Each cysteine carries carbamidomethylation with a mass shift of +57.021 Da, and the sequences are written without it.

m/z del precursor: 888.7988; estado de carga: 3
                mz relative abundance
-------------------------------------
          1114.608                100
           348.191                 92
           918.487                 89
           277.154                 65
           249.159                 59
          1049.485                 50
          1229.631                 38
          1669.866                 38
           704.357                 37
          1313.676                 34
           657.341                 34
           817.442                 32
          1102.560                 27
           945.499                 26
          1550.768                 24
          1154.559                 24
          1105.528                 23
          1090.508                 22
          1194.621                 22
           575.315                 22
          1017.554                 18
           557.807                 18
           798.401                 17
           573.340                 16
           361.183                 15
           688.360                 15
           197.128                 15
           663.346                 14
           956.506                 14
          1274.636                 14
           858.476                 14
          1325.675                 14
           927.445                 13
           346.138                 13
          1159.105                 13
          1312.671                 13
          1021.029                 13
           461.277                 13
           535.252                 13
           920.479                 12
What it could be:
  LYALYEGGKPTEIDPVTLETLGER - 99%
Mods: none
Molecular formula: C120H190N28O40
Monoisotopic mass: 2663.3694 Da
Precursor error: +1.9 ppm
Cleavages seen: 14 of 23
Species: Ectocarpus siliculosus
Residues the ladder does not order: L1-Y2, G7-K9, P10-I13, T20-L21, G22-R24
Annotation: 361.183 = y3, 575.315 = y5, 704.357 = y6, 817.442 = y7, 918.487 = y8, 1017.554 = y9, 1114.608 = y10, 557.807 = y10 2+, 1229.631 = y11, 1669.866 = y15, 956.506 = y18 2+, 1021.029 = y19 2+, 1102.560 = y20 2+, 1159.105 = y21 2+, 1194.621 = y22 2+, 277.154 = b2, 348.191 = b3, 461.277 = b4, 1550.768 = b14, 663.346 = y12-NH3 2+, 249.159 = a2, 197.128 = int. PV

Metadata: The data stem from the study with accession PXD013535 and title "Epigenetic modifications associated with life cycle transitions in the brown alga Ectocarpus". The material is from Ectocarpus siliculosus. Conditions of this sample: strain: Ec32; material: histones from isolated nuclei; extract: acid-extracted histones, SDS-PAGE gel band, protease digest. The digesting enzyme was trypsin. Instrument: Q Exactive HF-X, HCD.